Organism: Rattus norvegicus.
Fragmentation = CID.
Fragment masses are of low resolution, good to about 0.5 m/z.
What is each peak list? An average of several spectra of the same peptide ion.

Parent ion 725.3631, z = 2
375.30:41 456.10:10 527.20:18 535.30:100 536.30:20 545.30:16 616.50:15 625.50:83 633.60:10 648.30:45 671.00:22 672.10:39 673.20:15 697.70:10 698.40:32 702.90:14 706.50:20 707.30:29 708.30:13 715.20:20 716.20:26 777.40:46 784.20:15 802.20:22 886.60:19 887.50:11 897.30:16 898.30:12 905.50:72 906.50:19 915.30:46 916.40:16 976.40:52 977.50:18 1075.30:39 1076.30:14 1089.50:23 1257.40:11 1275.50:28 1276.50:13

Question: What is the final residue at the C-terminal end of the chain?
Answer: R (arginine).

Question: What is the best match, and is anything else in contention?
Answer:
1. SLC(cam)LAQEIC(cam)SLR [99%]

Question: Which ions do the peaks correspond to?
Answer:
y3: 375.30
y4: 535.30
y5: 648.30
y6: 777.40
y7: 905.50
y8: 976.40
y9: 1089.50
y10++: 625.50
b5: 545.30
b7: 802.20
b8: 915.30
b9: 1075.30
b11: 1275.50
b4-H2O: 456.10
b5-H2O: 527.20
b7-H2O: 784.20
b8-H2O: 897.30
b11-H2O: 1257.40
precursor-H2O++: 716.20
y4 iso1: 536.30
b8-H2O iso1: 898.30
y7 iso1: 906.50
b8 iso1: 916.40
y8 iso1: 977.50
b9 iso1: 1076.30
b11 iso1: 1276.50

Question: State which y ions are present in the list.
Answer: y3, y4, y5, y6, y7, y8, y9 and y10.

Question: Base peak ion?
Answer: That's y4 at m/z 535.30, in other words the last 4 residues (CSLR), charge 1+.

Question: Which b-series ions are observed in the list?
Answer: b5, b7, b8, b9 and b11.

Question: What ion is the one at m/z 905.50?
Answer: That peak, m/z 905.50, is y7: the last 7 residues (QEICSLR), charge 1+.